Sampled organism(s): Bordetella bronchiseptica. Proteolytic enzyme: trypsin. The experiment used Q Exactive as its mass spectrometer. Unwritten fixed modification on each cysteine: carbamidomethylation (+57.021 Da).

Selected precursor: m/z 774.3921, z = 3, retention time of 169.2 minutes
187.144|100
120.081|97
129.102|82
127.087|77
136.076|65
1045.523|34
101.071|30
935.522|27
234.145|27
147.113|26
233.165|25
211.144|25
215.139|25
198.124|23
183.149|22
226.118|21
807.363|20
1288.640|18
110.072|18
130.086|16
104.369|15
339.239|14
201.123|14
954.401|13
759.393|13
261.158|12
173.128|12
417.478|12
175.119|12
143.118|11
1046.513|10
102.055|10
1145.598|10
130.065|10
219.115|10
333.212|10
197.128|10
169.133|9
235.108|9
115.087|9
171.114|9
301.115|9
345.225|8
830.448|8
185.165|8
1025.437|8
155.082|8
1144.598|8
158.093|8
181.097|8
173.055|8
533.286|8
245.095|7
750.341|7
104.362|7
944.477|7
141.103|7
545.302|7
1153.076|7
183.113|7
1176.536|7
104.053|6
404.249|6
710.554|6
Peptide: TIPLKPAVEEAFAM(+15.99)GGCEAVSK, probability 90%
Modifications: oxidation on M14
Formula: C101H165N25O33S2
Matched intensity: 41%
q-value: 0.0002
Protein: Acetyl-coenzyme A synthetase (acs, A0ABR4RKC6)
Protein positions: 202-223
Species: Bordetella bronchiseptica
Observed mass: 2320.154 Da
Order not shown by the fragments: T1-I2, P3-F12, G16-C17
Peak identities:
187.144|100 = a2
120.081|97 = Imm-F
129.102|82 = y1-H2O
127.087|77 = ?
136.076|65 = ?
1045.523|34 = ?
101.071|30 = ?
935.522|27 = ?
234.145|27 = y2
147.113|26 = y1
233.165|25 = ?
211.144|25 = ?
215.139|25 = b2
198.124|23 = ?
183.149|22 = ?
226.118|21 = ?
807.363|20 = y8
1288.640|18 = ?
110.072|18 = ?
130.086|16 = y1-NH3
104.369|15 = ?
339.239|14 = internal-PLK
201.123|14 = ?
954.401|13 = y9
759.393|13 = ?
261.158|12 = ?
173.128|12 = ?
417.478|12 = ?
175.119|12 = ?
143.118|11 = ?
1046.513|10 = ?
102.055|10 = Imm-E
1145.598|10 = ?
130.065|10 = ?
219.115|10 = ?
333.212|10 = y3
197.128|10 = b2-H2O
169.133|9 = ?
235.108|9 = ?
115.087|9 = ?
171.114|9 = ?
301.115|9 = ?
345.225|8 = ?
830.448|8 = ?
185.165|8 = ?
1025.437|8 = y10
155.082|8 = ?
1144.598|8 = ?
158.093|8 = ?
181.097|8 = ?
173.055|8 = ?
533.286|8 = y5
245.095|7 = ?
750.341|7 = y7
104.362|7 = ?
944.477|7 = ?
141.103|7 = ?
545.302|7 = ?
1153.076|7 = ?
183.113|7 = ?
1176.536|7 = ?
104.053|6 = Imm-M
404.249|6 = y4
710.554|6 = ?